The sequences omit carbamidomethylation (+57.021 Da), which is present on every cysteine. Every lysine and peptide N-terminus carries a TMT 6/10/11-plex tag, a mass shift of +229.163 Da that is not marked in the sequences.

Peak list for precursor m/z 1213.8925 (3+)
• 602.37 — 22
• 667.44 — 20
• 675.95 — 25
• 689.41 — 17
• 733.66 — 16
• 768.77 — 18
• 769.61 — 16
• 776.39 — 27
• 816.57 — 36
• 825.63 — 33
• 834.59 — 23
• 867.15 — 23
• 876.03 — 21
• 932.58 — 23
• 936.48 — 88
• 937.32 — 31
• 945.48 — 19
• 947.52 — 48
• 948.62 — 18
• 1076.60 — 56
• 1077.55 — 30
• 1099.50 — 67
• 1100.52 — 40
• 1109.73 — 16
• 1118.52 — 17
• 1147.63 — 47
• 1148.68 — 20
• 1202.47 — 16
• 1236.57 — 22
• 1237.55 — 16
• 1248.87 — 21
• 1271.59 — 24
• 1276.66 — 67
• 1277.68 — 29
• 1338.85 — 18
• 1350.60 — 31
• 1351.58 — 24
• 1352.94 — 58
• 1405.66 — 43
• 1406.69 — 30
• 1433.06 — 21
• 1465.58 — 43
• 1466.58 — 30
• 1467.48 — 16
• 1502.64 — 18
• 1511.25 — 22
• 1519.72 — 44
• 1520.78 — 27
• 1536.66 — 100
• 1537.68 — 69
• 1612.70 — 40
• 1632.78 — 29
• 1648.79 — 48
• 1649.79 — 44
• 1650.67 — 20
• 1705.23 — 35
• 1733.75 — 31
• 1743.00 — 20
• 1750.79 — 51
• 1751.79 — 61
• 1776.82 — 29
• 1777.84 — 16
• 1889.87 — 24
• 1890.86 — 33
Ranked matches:
1. FNQSQLEAEENEQITIADNHYCSSGQGQGR - 0.99
Modifications: only the fixed ones
Elemental formula: C147[13C]4H232N45[15N]O57S
Monoisotopic mass: 3638.6495 Da
Mass error: +1.7 ppm
Explained intensity: 83%
Protein: TBC1 domain family member 5 (TBC1D5, Q92609)
Protein positions: 655-684
Precursor neutral mass: 3638.656 Da
Peaks accounted for:
mz,ion
602.37,y6
776.39,y8
936.48,y9
1099.50,y10
1236.57,y11
1350.60,y12
675.95,y12(2+)
1465.58,y13
1536.66,y14
768.77,y14(2+)
825.63,y15(2+)
1750.79,y16
876.03,y16(2+)
932.58,y17(2+)
834.59,b5
947.52,b6
1076.60,b7
1147.63,b8
1276.66,b9
1405.66,b10
1648.79,b12
1776.82,b13
1889.87,b14
945.48,b14(2+)
1202.47,b19(2+)
1271.59,b20(2+)
1352.94,b21(2+)
1433.06,b22(2+)
1612.70,b26(2+)
1705.23,b28(2+)
867.15,y16-H2O(2+)
689.41,y7 or b4-NH3
1519.72,b11 or b24(2+)
1733.75,b29(2+) or y16-NH3
937.32,y9 isotope
948.62,b6 isotope
1077.55,b7 isotope
1100.52,y10 isotope
1148.68,b8 isotope
1237.55,y11 isotope
1277.68,b9 isotope
1351.58,y12 isotope
1406.69,b10 isotope
1466.58,y13 isotope
1537.68,y14 isotope
1751.79,y16 isotope
1777.84,b13 isotope
1890.86,b14 isotope

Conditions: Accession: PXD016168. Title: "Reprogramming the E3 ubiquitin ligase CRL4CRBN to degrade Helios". Organism(s): Homo sapiens. Digestion enzyme: trypsin. Tandem mass spectra were obtained on Orbitrap Fusion Lumos by means of CID fragmentation. Fragments were measured at unit resolution, so match them within 0.5 m/z.